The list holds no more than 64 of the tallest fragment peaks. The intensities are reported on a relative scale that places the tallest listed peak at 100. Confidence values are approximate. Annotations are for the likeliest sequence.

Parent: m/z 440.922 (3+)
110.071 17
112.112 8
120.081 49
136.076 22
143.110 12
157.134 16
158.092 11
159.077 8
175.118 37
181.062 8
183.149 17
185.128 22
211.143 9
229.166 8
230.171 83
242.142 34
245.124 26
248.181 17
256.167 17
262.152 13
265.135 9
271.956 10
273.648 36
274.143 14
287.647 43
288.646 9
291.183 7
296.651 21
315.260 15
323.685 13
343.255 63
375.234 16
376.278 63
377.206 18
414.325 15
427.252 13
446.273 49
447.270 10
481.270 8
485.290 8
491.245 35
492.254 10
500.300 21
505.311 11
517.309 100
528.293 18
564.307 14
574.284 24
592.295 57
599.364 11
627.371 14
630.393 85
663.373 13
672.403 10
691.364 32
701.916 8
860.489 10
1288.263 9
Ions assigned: {"y1 +R": 175.118, "y2 +S": 262.152, "y3 +L": 375.234, "y4 +A": 446.273, "y5 +A": 517.309, "y6 +I": 630.393, "b1 +[+229.1629]-M[+15.9949]": 377.206, "b2 +N": 491.245, "b3 +T": 592.295, "b4 +V": 691.364, "y1-NH3": 158.092, "y2-NH3": 245.124, "b2-CH4SO": 427.252, "b3-H2O": 574.284, "a3": 564.307, "a4": 663.373, "int. IAA": 256.167, "intact tag": 230.171}
Best candidate: [+229.1629]-M[+15.9949]NTVIAALSR
Probability: 99%
PTMs: a TMT 6/10/11-plex tag on the N-terminus and oxidation on M1; Elemental formula: C53[13C]4H102N15[15N]O17S; Explained intensity: 47%; Backbone bonds with an ion: 9 of 9; Source protein: Corticosteroid-binding globulin (SERPINA6, P08185); Taxon: Homo sapiens; Neutral mass: 1319.744 Da; Order not shown by the fragments: none

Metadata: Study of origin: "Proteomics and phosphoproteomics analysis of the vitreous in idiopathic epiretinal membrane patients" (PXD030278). Organism of origin: Homo sapiens. Recorded for this sample: material: vitreous humor. The proteins underwent trypsin digestion. The fragmentation method was HCD, and the measurements were made on Orbitrap Exploris 480.